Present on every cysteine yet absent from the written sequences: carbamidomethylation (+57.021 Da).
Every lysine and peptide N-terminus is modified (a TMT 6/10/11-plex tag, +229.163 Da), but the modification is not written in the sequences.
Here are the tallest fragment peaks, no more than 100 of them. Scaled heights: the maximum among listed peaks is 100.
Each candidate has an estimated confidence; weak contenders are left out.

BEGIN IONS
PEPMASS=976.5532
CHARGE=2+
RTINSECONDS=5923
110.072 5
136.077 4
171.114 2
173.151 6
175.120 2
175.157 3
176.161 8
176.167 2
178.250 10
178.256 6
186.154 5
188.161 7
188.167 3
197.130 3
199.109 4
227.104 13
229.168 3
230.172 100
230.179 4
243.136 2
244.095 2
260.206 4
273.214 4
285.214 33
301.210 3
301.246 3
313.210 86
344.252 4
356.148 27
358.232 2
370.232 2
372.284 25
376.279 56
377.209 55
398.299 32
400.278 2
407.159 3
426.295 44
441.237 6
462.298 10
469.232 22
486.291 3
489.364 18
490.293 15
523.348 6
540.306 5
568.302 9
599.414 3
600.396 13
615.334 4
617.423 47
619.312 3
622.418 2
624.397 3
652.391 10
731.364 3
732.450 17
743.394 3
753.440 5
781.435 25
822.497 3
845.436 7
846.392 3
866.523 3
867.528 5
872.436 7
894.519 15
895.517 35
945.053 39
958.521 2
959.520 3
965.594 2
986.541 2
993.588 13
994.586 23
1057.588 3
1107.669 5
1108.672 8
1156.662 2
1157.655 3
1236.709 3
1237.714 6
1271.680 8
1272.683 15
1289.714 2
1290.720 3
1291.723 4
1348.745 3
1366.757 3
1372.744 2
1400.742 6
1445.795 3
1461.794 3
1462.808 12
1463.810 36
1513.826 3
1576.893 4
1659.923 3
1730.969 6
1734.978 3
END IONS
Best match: M(ox)IPEEIVYDQIK [99%]
Modified residues: oxidation on M1
Elemental formula: C83[13C]8H148N16[15N]2O26S
Monoisotopic mass: 1951.0742 Da
Precursor error: +9.0 ppm
Explained intensity: 55%
Cleavages seen: 10 of 11
Protein's organism: Desulfitobacterium hafniense
Observed mass: 1951.092 Da
Identified fragments:
mz,ion
136.08,imm. Y
230.17,cleaved tag
356.15,internal-PEE
376.28,y1
377.21,b1
407.16,internal-YDQ
426.30,b2-CH4SO
462.30,a2
469.23,internal-IPEE
489.36,y2
490.29,b2
523.35,b3-CH4SO
568.30,internal-PEEIV
599.41,y3-H2O
600.40,y3-NH3
617.42,y3
652.39,b4-CH4SO
731.36,internal-PEEIVY
732.45,y4
781.44,b5-CH4SO
845.44,b5
894.52,b6-CH4SO
895.52,y5
958.52,b6
993.59,b7-CH4SO
994.59,y6
1057.59,b7
1107.67,y7
1156.66,b8-CH4SO
1236.71,y8
1271.68,b9-CH4SO
1445.80,y10-NH3
1462.81,y10

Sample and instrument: Sample origin: Desulfitobacterium hafniense DCB-2. Sample conditions: strain: DCB-2; material: cells; extract: OFF-Gel peptide fraction; fraction: 01. The digesting enzyme was trypsin. Precursors were fragmented using HCD; instrument: Orbitrap Fusion Lumos.